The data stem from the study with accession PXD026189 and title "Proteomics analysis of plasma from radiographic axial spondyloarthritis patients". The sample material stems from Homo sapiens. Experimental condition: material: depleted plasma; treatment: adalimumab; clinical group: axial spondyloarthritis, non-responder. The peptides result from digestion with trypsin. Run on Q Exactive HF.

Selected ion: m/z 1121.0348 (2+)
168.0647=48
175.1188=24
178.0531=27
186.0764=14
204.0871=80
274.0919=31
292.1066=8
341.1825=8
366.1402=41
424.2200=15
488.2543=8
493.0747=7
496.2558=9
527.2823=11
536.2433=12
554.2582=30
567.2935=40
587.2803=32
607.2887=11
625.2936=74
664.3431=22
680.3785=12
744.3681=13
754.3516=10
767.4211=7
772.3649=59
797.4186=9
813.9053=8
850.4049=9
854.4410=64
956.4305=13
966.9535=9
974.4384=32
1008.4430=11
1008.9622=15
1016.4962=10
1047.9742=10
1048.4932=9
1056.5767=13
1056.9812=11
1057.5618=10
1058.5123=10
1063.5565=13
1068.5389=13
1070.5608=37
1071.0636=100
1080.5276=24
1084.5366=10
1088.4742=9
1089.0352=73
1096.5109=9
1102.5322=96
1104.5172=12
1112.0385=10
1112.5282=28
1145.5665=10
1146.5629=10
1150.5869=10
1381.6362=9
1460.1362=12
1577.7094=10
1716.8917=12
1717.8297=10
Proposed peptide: KPDVSHGEM[Oxidation]VSGFGPIYNYK [very strong, 99%]
Chemical formula: C101H149N25O31S; Calculated mass: 2240.0572 Da; Matched intensity: 29%; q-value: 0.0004; From protein: C4b-binding protein alpha chain (C4BPA, P04003); Species: Homo sapiens; Observed mass: 2240.055 Da
Assignments:
424.2200 y3
587.2803 y4
797.4186 y6
854.4410 y7
1058.5123 y9
1145.5665 y10
1577.7094 y14
1008.4430 y18++
1056.9812 y19++
341.1825 b3
527.2823 b5
664.3431 b6
850.4049 b8
1096.5109 b10
1047.9742 b19++
1048.4932 y19-NH3++
1089.0352 prec-CH4SO++
1112.0385 prec-H2O++
1112.5282 prec-NH3++
536.2433 internal-PDVSH
554.2582 internal-IYNY
1146.5629 y10 iso1